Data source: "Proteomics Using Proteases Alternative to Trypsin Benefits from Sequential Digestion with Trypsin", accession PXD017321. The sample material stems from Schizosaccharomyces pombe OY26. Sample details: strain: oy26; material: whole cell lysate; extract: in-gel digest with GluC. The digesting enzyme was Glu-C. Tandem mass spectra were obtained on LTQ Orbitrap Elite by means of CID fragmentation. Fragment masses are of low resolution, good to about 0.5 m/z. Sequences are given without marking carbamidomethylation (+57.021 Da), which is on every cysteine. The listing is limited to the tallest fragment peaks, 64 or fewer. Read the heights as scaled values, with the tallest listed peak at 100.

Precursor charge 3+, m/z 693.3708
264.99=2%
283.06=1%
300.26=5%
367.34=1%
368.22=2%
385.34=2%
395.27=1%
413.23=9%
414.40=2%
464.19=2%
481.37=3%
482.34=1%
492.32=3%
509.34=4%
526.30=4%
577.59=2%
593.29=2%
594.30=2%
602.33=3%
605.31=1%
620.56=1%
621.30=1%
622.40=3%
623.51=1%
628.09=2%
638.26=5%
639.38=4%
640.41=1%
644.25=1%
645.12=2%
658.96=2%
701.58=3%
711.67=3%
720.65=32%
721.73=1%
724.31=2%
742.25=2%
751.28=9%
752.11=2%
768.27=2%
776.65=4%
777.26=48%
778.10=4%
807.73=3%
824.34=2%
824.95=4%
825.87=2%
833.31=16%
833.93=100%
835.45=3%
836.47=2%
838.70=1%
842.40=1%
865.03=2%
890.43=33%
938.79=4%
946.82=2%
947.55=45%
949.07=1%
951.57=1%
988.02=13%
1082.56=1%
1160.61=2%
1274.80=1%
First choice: NANILIANTAMDTDKVKVF
Conf.: 0.99
Not ruled out: none
Theoretical neutral mass: 2077.0878 Da | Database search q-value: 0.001 | Taxon: Schizosaccharomyces pombe | Precursor neutral mass: 2077.091 Da | Cleavage: one end was not made by the enzyme | Order not shown by the fragments: N1-N3, A7-A10, M11-K15, V16-F19
Explained peaks: y15++ (833.93), y14++ (777.26), y16++ (890.43), y13++ (720.65), b4 (413.23), b3 (300.26), b5 (526.30), b5-NH3 (509.34), y5-H2O (602.33), y4 (492.32), b6-NH3 (622.40), b4 isotope (414.40), b6-NH3 isotope (623.51), y9 (1082.56)